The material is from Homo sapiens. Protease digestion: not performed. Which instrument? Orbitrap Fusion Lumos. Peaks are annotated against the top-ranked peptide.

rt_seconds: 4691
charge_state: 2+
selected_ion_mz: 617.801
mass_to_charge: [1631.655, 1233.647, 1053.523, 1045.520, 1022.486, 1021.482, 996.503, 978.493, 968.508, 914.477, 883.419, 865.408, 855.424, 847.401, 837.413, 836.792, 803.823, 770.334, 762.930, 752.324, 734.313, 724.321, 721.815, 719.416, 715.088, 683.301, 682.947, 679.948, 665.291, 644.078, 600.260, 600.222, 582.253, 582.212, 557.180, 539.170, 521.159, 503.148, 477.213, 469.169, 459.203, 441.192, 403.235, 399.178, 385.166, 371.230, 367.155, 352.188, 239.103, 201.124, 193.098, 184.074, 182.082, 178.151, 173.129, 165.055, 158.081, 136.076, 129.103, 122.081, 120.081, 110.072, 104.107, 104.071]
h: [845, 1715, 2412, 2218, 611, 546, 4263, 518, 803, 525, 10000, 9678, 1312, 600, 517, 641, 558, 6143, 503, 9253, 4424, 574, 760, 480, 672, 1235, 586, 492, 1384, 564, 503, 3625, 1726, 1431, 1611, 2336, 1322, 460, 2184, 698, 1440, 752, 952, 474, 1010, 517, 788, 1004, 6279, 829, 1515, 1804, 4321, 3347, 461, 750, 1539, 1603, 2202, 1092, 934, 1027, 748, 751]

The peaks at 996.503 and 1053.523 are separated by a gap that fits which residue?
The gap amounts to 57.020; the matching residue is glycine (G) at residue mass 57.021.

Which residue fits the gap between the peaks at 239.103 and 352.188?
A difference of 113.085 is observed; it matches leucine or isoleucine (L/I), residue mass 113.084.

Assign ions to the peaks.
110.072: imm. H, 136.076: imm. Y, 173.129: internal SL-CO, 182.082: y1+, 201.124: internal SL, 239.103: y2+, 352.188: y3+, 371.230: internal SLLG, 469.169: b4+, 582.253: b5+, 665.291: b6-H2O+, 683.301: b6+, 752.324: b7-H2O+, 770.334: b7+, 855.424: a8+, 865.408: b8-H2O+, 883.419: b8+, 968.508: a9+, 978.493: b9-H2O+, 996.503: b9+, 1053.523: b10+

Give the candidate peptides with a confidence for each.
HSDELTSLLGY (confidence 99%)

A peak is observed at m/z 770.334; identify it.
m/z 770.334 is identified as b7+, representing the first 7 residues (HSDELTS), charge 1+.

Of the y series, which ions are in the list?
y1, y2 and y3.

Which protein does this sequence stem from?
DNA repair protein RAD50 (RAD50, Q92878), residues 559 to 569.